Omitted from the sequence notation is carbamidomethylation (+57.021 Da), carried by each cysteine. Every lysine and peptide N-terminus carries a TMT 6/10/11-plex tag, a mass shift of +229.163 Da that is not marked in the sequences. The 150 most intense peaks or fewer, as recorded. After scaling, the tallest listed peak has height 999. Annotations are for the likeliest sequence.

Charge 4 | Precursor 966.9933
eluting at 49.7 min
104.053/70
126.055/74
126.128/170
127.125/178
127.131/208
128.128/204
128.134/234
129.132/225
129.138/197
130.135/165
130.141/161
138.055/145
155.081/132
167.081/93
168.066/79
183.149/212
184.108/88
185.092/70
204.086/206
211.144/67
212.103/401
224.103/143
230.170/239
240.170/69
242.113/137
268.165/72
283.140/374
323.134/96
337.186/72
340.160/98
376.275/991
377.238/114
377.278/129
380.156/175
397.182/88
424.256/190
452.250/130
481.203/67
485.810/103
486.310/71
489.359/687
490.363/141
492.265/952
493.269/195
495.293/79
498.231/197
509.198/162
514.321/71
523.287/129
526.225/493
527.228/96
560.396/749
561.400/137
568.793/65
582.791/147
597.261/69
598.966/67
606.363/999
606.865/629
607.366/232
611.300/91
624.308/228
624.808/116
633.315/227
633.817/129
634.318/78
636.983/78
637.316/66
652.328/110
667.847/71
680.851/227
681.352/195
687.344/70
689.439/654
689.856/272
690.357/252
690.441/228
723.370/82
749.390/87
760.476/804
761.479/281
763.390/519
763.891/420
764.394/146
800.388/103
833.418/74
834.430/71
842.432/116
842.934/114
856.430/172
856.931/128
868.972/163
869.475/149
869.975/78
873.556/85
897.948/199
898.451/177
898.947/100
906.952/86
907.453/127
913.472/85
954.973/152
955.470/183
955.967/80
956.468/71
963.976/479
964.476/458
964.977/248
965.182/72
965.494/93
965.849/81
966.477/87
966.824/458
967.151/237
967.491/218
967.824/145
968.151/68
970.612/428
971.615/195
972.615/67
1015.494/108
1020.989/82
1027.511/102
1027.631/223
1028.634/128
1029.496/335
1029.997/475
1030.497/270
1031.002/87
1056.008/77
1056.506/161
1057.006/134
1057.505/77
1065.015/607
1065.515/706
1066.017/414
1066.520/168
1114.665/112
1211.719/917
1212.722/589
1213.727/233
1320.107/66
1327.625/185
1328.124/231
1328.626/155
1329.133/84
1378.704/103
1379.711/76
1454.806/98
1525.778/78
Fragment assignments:
m/z 104.053: M immonium
m/z 126.128: reporter
m/z 127.125: reporter
m/z 127.131: reporter
m/z 128.128: reporter
m/z 128.134: reporter
m/z 129.132: reporter
m/z 129.138: reporter
m/z 130.135: reporter
m/z 130.141: reporter
m/z 155.081: internal GP
m/z 167.081: internal PS-H2O
m/z 183.149: internal PI-CO
m/z 184.108: internal PN-CO
m/z 185.092: internal PS
m/z 211.144: internal PI
m/z 212.103: internal PN
m/z 224.103: internal PSG-H2O
m/z 230.170: whole tag
m/z 242.113: internal PSG
m/z 268.165: internal GPI
m/z 283.140: internal APN
m/z 340.160: internal PNAG
m/z 376.275: y1
m/z 377.238: b1
m/z 377.278: y1+i
m/z 397.182: internal PNAGG
m/z 452.250: internal PSGPI
m/z 485.810: y7²⁺
m/z 486.310: y7²⁺+i
m/z 489.359: y2
m/z 490.363: y2+i
m/z 492.265: b2
m/z 493.269: b2+i
m/z 514.321: y8²⁺
m/z 523.287: internal PSGPIA
m/z 526.225: internal PNAGGE
m/z 527.228: internal PNAGGE+i
m/z 560.396: y3
m/z 561.400: y3+i
m/z 582.791: b9²⁺
m/z 606.363: y10²⁺
m/z 606.865: y10²⁺+i
m/z 607.366: y10²⁺+2i
m/z 624.308: b10-H2O²⁺
m/z 624.808: b10-H2O²⁺+i
m/z 633.315: b10²⁺
m/z 633.817: b10²⁺+i
m/z 634.318: b10²⁺+2i
m/z 680.851: b11-H2O²⁺
m/z 681.352: b11-H2O²⁺+i
m/z 689.439: y4
m/z 689.856: b11²⁺
m/z 690.357: b11²⁺+i
m/z 690.441: y4+i
m/z 760.476: y5
m/z 761.479: y5+i
m/z 763.390: b12²⁺
m/z 763.891: b12²⁺+i
m/z 764.394: b12²⁺+2i
m/z 800.388: b6
m/z 856.430: b13²⁺
m/z 856.931: b13²⁺+i
m/z 868.972: y16²⁺
m/z 869.475: y16²⁺+i
m/z 869.975: y16²⁺+2i
m/z 873.556: y6
m/z 897.948: b14-H2O²⁺
m/z 898.451: b14-H2O²⁺+i
m/z 898.947: b14-H2O²⁺+2i
m/z 906.952: b14²⁺
m/z 907.453: b14²⁺+i
m/z 913.472: b7
m/z 954.973: b15-H2O²⁺
m/z 955.470: b15-H2O²⁺+i
m/z 955.967: b15-H2O²⁺+2i
m/z 956.468: b15-H2O²⁺+3i
m/z 963.976: b15²⁺
m/z 964.476: b15²⁺+i
m/z 964.977: b15²⁺+2i
m/z 970.612: y7
m/z 971.615: y7+i
m/z 972.615: y7+2i
m/z 1020.989: b16-NH3²⁺
m/z 1027.511: b8
m/z 1027.631: y8
m/z 1028.634: y8+i
m/z 1029.496: b16²⁺
m/z 1029.997: b16²⁺+i
m/z 1030.497: b16²⁺+2i
m/z 1031.002: b16²⁺+3i
m/z 1056.008: b17-H2O²⁺
m/z 1056.506: b17-NH3²⁺
m/z 1057.006: b17-NH3²⁺+i
m/z 1057.505: b17-NH3²⁺+2i
m/z 1065.015: b17²⁺
m/z 1065.515: b17²⁺+i
m/z 1066.017: b17²⁺+2i
m/z 1066.520: b17²⁺+3i
m/z 1114.665: y9
m/z 1211.719: y10
m/z 1212.722: y10+i
m/z 1213.727: y10+2i
m/z 1327.625: b23²⁺
m/z 1328.124: b23²⁺+i
m/z 1328.626: b23²⁺+2i
m/z 1329.133: b23²⁺+3i
m/z 1378.704: b11
m/z 1379.711: b11+i
m/z 1454.806: y13
m/z 1525.778: b12
Best candidate: FN[+0.9840]GGGHLNHTIFWTNMAPNAGGEPSGPIAEAIK (very high)
Mods: deamidation on N2
Molecular formula: C168[13C]8H264N44[15N]2O50S
Explained intensity: 86%
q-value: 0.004
Protein match: superoxide dismutase (MnSOD, I6LKW8)
Measured neutral mass: 3863.944 Da
Order taken from the database: G3-H6, P18-A20, G21-E23

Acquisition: The biological source of the sample is Eriocheir sinensis. Proteome profiling of the androgenic gland of the Chinese mitten crab, part of a genome project that combined multiple omics to study sexual development. Androgenic gland samples from three crabs were analysed with no experimental groups. Conditions of this sample: material: androgenic gland. Digestion enzyme: trypsin. Acquisition details: instrument Q Exactive HF, fragmentation HCD.